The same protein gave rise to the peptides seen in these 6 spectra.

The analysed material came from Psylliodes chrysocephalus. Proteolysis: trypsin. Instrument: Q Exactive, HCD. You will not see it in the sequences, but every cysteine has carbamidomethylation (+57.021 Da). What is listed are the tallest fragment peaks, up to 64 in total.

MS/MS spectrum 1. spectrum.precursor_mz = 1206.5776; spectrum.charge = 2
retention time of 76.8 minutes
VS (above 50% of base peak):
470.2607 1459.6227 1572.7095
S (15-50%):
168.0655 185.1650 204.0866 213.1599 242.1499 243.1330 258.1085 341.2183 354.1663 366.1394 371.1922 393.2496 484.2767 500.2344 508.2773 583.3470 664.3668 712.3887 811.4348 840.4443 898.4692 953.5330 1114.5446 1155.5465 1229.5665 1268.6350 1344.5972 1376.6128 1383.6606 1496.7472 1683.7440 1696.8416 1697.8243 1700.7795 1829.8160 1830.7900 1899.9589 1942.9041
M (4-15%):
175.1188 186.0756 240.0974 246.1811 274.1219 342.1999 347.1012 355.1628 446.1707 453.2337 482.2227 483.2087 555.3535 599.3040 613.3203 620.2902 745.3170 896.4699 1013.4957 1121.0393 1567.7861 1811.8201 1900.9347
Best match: VLQELEQIDDDTDSFGVDFVK
Probability correct: 0.99
Lower-ranked matches: none
Labelled peaks:
- a2, 185.1650
- b2, 213.1599
- QE-H2O internal, 240.0974
- LQ internal, 242.1499
- EL internal, 243.1330
- y2, 246.1811
- QE internal, 258.1085
- b3, 341.2183
- LQE internal, 371.1922
- y3, 393.2496
- b4-NH3, 453.2337
- b4, 470.2607
- LQEL internal, 484.2767
- QELE internal, 500.2344
- y4, 508.2773
- a5, 555.3535
- b5, 583.3470
- y6, 664.3668
- b6, 712.3887
- y7, 811.4348
- b7, 840.4443
- y8, 898.4692
- b8, 953.5330
- y9, 1013.4957
- y10, 1114.5446
- y11, 1229.5665
- y12, 1344.5972
- y13, 1459.6227
- y14, 1572.7095
- y15-NH3, 1683.7440
- y15, 1700.7795
- y16, 1829.8160
- y17, 1942.9041

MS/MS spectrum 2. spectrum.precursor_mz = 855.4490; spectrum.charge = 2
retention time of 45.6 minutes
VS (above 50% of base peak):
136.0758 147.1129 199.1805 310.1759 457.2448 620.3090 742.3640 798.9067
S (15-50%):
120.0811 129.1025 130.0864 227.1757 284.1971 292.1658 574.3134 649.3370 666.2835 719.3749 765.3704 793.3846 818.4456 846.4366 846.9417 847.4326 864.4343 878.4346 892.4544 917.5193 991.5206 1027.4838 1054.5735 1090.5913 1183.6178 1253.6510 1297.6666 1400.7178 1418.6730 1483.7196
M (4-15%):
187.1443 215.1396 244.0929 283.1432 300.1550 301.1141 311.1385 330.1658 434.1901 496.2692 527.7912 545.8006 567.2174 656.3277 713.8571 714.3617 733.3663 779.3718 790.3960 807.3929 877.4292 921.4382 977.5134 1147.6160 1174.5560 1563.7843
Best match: ILGENEHVVVYFYK
Probability correct: 0.99
Lower-ranked matches: none
Labelled peaks:
- F immonium, 120.0811
- y1-H2O, 129.1025
- y1-NH3, 130.0864
- Y immonium, 136.0758
- y1, 147.1129
- a2, 199.1805
- b2, 227.1757
- EN internal, 244.0929
- YF-CO internal, 283.1432
- b3, 284.1971
- y2-H2O, 292.1658
- LGE internal, 300.1550
- GEN internal, 301.1141
- y2, 310.1759
- YF internal, 311.1385
- y3, 457.2448
- b9++, 496.2692
- y8++, 527.7912
- b10++, 545.8006
- y4, 620.3090
- y10++, 649.3370
- b6, 656.3277
- y11++, 713.8571
- y11++ 13C, 714.3617
- y5, 719.3749
- y12-H2O++, 733.3663
- y12++, 742.3640
- y13-NH3++, 790.3960
- b7, 793.3846
- y13++, 798.9067
- y6, 818.4456
- precursor-H2O++, 846.4366
- precursor-NH3++, 846.9417
- b8, 892.4544
- y7, 917.5193
- b9, 991.5206
- y8, 1054.5735
- b10, 1090.5913
- y9, 1183.6178
- b11, 1253.6510
- y10, 1297.6666
- b12, 1400.7178
- y12, 1483.7196
- b13, 1563.7843

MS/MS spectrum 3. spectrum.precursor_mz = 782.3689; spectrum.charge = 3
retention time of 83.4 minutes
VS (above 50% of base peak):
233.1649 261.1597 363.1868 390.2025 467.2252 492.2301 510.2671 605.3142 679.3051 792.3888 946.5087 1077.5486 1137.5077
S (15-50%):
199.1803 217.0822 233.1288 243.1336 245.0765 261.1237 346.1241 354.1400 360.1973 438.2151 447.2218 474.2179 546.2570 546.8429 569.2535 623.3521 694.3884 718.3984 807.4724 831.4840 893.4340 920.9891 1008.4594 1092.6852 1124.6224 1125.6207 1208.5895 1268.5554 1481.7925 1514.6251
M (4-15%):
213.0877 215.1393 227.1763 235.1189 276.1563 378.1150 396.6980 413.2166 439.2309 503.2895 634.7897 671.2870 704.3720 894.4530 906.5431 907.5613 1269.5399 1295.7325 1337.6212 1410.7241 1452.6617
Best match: HSEIPDITDEMMDLLIESEK
Probability correct: 0.99
Lower-ranked matches: none
Labelled peaks:
- LL-CO internal, 199.1803
- PD internal, 213.0877
- IT internal, 215.1393
- SE internal, 217.0822
- LL internal, 227.1763
- EI internal, 243.1336
- DE internal, 245.0765
- y2, 276.1563
- TDE internal, 346.1241
- b3, 354.1400
- y3, 363.1868
- MMD internal, 378.1150
- b7++, 396.6980
- b8-H2O++, 438.2151
- a4, 439.2309
- b8++, 447.2218
- b4, 467.2252
- y4-H2O, 474.2179
- y4, 492.2301
- b10++, 569.2535
- y5, 605.3142
- PDITDE internal, 671.2870
- b6, 679.3051
- y6, 718.3984
- b7, 792.3888
- y7, 831.4840
- b8, 893.4340
- y8, 946.5087
- b9, 1008.4594
- y9, 1077.5486
- b10, 1137.5077
- y10, 1208.5895
- b11, 1268.5554
- y11, 1337.6212
- y12, 1452.6617
- b13, 1514.6251
Probably co-isolated: FLELPYVADGLSMVIALPHEK [z=3] - b2 261.1597, b3 390.2025, y3 413.2166, b4 503.2895, y4 510.2671, y5 623.3521, y6 694.3884, y7 807.4724, y8 906.5431

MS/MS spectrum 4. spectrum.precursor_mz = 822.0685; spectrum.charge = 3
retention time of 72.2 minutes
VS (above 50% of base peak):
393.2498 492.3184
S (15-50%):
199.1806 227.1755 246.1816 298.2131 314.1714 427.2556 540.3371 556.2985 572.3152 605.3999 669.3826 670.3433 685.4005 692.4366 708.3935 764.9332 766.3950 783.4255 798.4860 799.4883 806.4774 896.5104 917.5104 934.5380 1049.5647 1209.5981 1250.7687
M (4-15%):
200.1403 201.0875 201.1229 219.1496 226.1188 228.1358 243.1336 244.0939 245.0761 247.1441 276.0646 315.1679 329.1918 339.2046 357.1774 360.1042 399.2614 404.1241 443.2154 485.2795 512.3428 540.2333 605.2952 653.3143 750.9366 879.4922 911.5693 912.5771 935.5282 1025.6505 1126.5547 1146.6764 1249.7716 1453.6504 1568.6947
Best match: ILAELENIDDECDQNSIVFVK
Probability correct: 0.99
Lower-ranked matches: none
Labelled peaks:
- a2, 199.1806
- NI-CO internal, 200.1403
- AE internal, 201.0875
- SI internal, 201.1229
- VF-CO internal, 219.1496
- b2, 227.1755
- NI internal, 228.1358
- EL internal, 243.1336
- EN internal, 244.0939
- DE internal, 245.0761
- y2, 246.1816
- VF internal, 247.1441
- CD internal, 276.0646
- b3, 298.2131
- LAE internal, 314.1714
- NSI internal, 315.1679
- LEN internal, 357.1774
- DDE internal, 360.1042
- y3, 393.2498
- a4, 399.2614
- CDQ internal, 404.1241
- b4, 427.2556
- AELE internal, 443.2154
- y4, 492.3184
- a5, 512.3428
- b5, 540.3371
- y10++, 605.2952
- y5, 605.3999
- b6, 669.3826
- y6, 692.4366
- b7-NH3, 766.3950
- b7, 783.4255
- y7, 806.4774
- b8, 896.5104
- y8-NH3, 917.5104
- y8, 934.5380
- y9, 1049.5647
- b10, 1126.5547
- y10, 1209.5981
- y13, 1568.6947

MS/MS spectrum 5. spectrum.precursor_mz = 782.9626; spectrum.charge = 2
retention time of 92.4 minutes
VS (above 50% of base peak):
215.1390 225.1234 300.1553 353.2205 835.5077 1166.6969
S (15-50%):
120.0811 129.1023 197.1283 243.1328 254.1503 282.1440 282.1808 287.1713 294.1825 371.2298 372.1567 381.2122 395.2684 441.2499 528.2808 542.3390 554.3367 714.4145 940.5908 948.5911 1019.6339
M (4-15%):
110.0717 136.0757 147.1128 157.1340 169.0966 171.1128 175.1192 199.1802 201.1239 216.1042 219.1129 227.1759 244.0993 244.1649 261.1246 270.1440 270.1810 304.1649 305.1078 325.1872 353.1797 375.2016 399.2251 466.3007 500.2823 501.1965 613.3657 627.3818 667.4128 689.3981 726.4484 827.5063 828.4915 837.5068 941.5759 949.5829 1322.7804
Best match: ELGVFALPAILFFK
Probability correct: 0.99
Lower-ranked matches: none
Labelled peaks:
- F immonium, 120.0811
- y1-H2O, 129.1023
- y1, 147.1128
- PA internal, 169.0966
- LG internal, 171.1128
- IL-CO internal, 199.1802
- a2, 215.1390
- FA internal, 219.1129
- b2-H2O, 225.1234
- IL internal, 227.1759
- b2, 243.1328
- LGV internal, 270.1810
- b3-H2O, 282.1440
- ALP internal, 282.1808
- y2, 294.1825
- b3, 300.1553
- GVF internal, 304.1649
- ALPA internal, 353.2205
- a4, 371.2298
- GVFA internal, 375.2016
- b4-H2O, 381.2122
- LPAI internal, 395.2684
- b4, 399.2251
- y3, 441.2499
- b5-H2O, 528.2808
- y4, 554.3367
- y5, 667.4128
- PAILFF internal, 689.3981
- y7, 835.5077
- y8, 948.5911
- y9, 1019.6339
- y10, 1166.6969
- y12, 1322.7804

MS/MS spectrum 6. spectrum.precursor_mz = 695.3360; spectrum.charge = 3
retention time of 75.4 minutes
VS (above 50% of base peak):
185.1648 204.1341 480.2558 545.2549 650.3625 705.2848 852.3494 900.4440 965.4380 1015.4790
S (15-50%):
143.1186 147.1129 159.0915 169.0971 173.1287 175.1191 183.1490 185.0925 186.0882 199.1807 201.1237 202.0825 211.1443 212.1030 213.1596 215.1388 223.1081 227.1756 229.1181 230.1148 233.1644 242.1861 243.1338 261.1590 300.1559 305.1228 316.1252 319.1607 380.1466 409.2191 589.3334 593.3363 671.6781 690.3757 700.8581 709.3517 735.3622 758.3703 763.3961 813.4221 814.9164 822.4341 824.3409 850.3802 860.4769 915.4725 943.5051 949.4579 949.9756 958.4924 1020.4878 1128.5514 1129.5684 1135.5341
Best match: IVEETDYVAVLFCPDADK
Probability correct: 0.99
Lower-ranked matches: none
Labelled peaks:
- y1, 147.1129
- a2, 185.1648
- b2, 213.1596
- TDY internal, 380.1466
- y5, 545.2549
- y6, 705.2848
- b7, 850.3802
- y7, 852.3494
- b8, 949.4579
- y8, 965.4380
- b9, 1020.4878
- y10, 1135.5341

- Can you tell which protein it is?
  Thioredoxin domain-containing protein (PSYICH_LOCUS13822, A0A9P0DBS1).